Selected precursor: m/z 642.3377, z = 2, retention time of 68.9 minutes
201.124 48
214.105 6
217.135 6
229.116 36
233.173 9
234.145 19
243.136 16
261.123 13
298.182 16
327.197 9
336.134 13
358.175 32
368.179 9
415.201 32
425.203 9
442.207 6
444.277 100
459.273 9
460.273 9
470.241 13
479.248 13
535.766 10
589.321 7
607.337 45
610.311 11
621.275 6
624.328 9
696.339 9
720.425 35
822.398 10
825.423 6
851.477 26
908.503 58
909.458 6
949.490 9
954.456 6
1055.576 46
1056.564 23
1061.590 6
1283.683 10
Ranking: {"EVFGMIYPLSK": 0.99}
Modifications: none
Molecular formula: C61H94N12O16S
Precursor error: -1.8 ppm
Bond coverage: 7 of 10
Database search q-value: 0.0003
Order taken from the database: E1-V2, P8-L9, S10-K11
Assigned peaks:
444.277	y(4)
908.503	y(8)
201.124	a(2)
1055.576	y(9)
607.337	y(5)
229.116	b(2)
720.425	y(6)
358.175	b(3)-H2O
415.201	b(4)-H2O
851.477	y(7)
234.145	y(2)
261.123	int YP
336.134	int FGM
822.398	b(7)-H2O

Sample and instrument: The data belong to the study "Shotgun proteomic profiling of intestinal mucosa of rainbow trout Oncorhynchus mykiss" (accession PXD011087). The material is from Oncorhynchus mykiss. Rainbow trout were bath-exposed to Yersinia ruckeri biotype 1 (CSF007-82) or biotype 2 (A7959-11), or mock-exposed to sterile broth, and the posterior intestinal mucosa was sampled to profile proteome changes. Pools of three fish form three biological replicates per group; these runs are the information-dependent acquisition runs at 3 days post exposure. Experimental condition: material: posterior intestinal mucosa; treatment: Yersinia ruckeri biotype 2 (A7959-11) bath exposure; time: 3 days post exposure; extract: FASP tryptic digest. Digestion of the proteins employed trypsin. The instrument was TripleTOF 5600.